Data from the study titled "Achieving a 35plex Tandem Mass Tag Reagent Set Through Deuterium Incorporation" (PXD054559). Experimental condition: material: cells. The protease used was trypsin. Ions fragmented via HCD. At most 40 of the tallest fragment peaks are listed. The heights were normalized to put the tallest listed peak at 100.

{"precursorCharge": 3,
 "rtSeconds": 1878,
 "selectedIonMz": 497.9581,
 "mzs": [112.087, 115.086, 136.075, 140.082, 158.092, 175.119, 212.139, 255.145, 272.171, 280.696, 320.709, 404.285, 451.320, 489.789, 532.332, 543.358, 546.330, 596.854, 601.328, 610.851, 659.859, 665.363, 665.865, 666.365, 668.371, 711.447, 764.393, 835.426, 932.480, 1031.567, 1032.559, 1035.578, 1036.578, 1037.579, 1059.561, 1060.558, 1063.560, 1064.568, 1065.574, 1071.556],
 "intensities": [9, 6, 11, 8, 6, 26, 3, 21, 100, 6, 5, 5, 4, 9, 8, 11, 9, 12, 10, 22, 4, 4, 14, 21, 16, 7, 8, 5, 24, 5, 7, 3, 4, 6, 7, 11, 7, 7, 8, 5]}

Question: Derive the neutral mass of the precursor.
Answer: It comes to 1490.852 Da, via (m/z − 1.00728) × 3.

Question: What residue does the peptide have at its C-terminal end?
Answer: Residue: arginine (R).

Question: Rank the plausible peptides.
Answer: (tmtpro)-VRPAYSLEPR
Est. probability: 0.99

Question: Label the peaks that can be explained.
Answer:
* 112.087 = R-NH3 immonium
* 136.075 = Y immonium
* 158.092 = y1-NH3
* 175.119 = y1
* 255.145 = y2-NH3
* 272.171 = y2
* 280.696 = b2 2+
* 320.709 = b3-NH3 2+
* 404.285 = b1
* 489.789 = b6 2+
* 543.358 = b2-NH3
* 546.330 = b7 2+
* 601.328 = y5
* 610.851 = b8 2+
* 711.447 = b4-NH3
* 764.393 = y6
* 835.426 = y7
* 932.480 = y8
* 1071.556 = y9-NH3

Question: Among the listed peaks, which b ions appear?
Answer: b1, b2, b6, b7 and b8.